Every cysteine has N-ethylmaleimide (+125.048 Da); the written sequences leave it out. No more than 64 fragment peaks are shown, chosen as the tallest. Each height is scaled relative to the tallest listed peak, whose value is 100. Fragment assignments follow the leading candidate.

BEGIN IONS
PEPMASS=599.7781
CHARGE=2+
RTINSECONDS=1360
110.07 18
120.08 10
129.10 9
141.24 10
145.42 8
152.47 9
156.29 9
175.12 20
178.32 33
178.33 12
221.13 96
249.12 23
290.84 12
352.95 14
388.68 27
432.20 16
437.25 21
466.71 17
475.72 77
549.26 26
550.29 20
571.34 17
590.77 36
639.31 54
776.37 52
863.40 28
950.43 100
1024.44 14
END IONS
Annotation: y1 +R at 175.12; y3 +YV at 437.25; y5 +SD at 639.31; y6 +H at 776.37; y6²⁺ at 388.68; y7 +S at 863.40; y7²⁺ at 432.20; y8 +S at 950.43; y8²⁺ at 475.72; y9²⁺ +F at 549.26; b2 +TF at 249.12; b9 at 1024.44; y8-H2O²⁺ at 466.71; a2 at 221.13; parent-H2O²⁺ at 590.77; imm H at 110.07; imm F at 120.08
ID: TFSSHSDYVR (prob. 0.99)
Molecular formula: C52H75N15O18
Matched intensity: 81%
Order not shown by the fragments: S6-D7, Y8-V9

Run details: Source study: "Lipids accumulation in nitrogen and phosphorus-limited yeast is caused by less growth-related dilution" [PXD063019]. The study's record names Yarrowia lipolytica and Rhodotorula toruloides. The sample: strain: IFO0880; material: cells; method: label-free data-dependent acquisition, Orbitrap Fusion Lumos. Peptides were produced with trypsin as the protease. Note that fragmentation was by HCD.